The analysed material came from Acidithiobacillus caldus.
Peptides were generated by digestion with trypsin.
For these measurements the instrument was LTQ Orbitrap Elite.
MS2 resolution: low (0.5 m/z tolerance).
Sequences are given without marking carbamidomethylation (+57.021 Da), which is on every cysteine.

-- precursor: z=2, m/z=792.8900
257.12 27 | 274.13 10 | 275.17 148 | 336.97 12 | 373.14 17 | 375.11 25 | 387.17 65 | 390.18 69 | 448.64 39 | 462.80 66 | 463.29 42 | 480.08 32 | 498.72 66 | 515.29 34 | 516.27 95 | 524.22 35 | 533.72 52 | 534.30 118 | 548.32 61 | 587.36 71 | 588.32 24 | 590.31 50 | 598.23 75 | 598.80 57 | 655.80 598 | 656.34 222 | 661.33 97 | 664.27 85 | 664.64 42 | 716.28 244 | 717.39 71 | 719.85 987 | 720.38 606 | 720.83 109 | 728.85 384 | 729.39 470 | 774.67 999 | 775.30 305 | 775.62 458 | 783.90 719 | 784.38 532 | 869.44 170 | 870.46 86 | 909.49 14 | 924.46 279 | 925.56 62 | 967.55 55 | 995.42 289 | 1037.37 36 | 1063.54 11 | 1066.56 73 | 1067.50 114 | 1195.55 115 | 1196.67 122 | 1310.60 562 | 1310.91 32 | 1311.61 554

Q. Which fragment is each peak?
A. 275.17 = y2 | 390.18 = y3 | 590.31 = y5 | 661.33 = y6 | 869.44 = y8 | 387.17 = b3 | 516.27 = b4 | 587.36 = b5 | 716.28 = b6 | 924.46 = b8 | 462.80 = b8++ | 995.42 = b9 | 1066.56 = b10 | 533.72 = b10++ | 1195.55 = b11 | 598.23 = b11++ | 1310.60 = b12 | 655.80 = b12++ | 719.85 = b13++ | 257.12 = y2-H2O | 373.14 = y3-NH3 | 967.55 = a9 | 783.90 = p-H2O++ | 588.32 = b5 isotope | 717.39 = b6 isotope | 870.46 = y8 isotope | 925.56 = b8 isotope

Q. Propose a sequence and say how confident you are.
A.
* MVREAEAHAAEDKK 99%

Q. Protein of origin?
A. Chaperone protein DnaK (dnaK, A0A1E7YMD0), residues 515 to 528.